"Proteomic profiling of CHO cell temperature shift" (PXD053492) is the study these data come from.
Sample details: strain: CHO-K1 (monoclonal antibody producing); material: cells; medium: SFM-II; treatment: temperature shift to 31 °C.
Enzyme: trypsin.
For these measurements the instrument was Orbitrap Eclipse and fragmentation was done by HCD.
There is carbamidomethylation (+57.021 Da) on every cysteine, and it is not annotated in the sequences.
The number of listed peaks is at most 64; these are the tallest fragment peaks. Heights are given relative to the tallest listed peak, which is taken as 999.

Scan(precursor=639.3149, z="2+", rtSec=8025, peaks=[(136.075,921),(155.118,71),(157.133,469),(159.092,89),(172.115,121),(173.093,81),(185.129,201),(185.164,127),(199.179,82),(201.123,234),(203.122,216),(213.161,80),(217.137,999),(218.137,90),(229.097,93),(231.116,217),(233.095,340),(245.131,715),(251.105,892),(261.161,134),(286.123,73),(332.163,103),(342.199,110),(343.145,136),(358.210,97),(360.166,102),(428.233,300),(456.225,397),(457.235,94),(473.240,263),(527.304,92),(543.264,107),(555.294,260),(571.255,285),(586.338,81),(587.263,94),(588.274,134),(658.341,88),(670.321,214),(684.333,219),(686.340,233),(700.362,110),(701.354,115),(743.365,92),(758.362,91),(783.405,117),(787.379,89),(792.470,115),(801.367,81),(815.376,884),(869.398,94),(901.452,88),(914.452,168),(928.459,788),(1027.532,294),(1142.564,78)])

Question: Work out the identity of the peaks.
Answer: 251.105 = y2 | 245.131 = b2 | 358.210 = b3 | 473.240 = b4 | 758.362 = b7 | 815.376 = b8 | 928.459 = b9 | 1027.532 = b10 | 233.095 = y2-H2O | 332.163 = y3-H2O | 787.379 = y8-H2O | 217.137 = a2 | 185.164 = internal-IV-CO | 203.122 = internal-VM-CO | 213.161 = internal-IV | 231.116 = internal-VM | 286.123 = internal-PMG | 342.199 = internal-LLD | 343.145 = internal-PMGG | 456.225 = internal-PMGGI | 555.294 = internal-PMGGIV

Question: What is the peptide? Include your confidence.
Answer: MLLDPMGGIVMT (0.99)

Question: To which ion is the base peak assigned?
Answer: The signal at m/z 217.137 is annotated a2: the first 2 residues (ML), charge 1+, minus CO.

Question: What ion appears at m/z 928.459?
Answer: Peak m/z 928.459 -> b9: the first 9 residues (MLLDPMGGI), charge 1+.